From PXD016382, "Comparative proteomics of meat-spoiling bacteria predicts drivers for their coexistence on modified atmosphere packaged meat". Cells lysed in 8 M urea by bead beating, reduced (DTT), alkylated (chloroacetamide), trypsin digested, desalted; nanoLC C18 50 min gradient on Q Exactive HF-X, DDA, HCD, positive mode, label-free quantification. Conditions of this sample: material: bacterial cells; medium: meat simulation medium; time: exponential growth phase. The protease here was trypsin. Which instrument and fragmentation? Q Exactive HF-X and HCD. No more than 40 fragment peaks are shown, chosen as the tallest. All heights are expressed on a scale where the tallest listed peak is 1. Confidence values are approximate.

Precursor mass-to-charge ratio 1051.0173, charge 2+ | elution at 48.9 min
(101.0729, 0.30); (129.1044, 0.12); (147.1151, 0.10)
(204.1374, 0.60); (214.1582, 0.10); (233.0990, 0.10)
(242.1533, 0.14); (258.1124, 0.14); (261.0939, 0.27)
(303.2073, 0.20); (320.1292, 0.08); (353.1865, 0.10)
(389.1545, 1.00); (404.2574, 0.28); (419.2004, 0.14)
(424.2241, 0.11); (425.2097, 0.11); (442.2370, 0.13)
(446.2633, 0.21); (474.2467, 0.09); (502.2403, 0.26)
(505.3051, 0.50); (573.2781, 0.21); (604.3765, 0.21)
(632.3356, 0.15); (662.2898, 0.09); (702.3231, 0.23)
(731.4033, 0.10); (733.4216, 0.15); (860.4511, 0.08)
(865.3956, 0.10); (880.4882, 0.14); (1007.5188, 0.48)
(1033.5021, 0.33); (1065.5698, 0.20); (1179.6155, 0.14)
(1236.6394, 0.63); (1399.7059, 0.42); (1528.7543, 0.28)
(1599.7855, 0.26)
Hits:
#1 MEQLAEYGNGQFEVTTVGK - 99%
Modified residues: none
Monoisotopic mass: 2099.9834 Da
Precursor error: +17.4 ppm
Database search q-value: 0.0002
Precursor neutral mass: 2100.020 Da
Order not fixed by the main ion series: M1-E2, G10-Q11
Fragment annotation:
ion	m/z
immonium Q	101.0729
y1-H2O	129.1044
y1	147.1151
y2	204.1374
QL-CO internal	214.1582
a2	233.0990
QL internal	242.1533
EQ internal	258.1124
b2	261.0939
y3	303.2073
b3	389.1545
y4	404.2574
EQLA internal	442.2370
a4	474.2467
b4	502.2403
y5	505.3051
b5	573.2781
y6	604.3765
b6	702.3231
y7	733.4216
b7	865.3956
y8	880.4882
y10	1065.5698
y11	1179.6155
y12	1236.6394
y13	1399.7059
y14	1528.7543
y15	1599.7855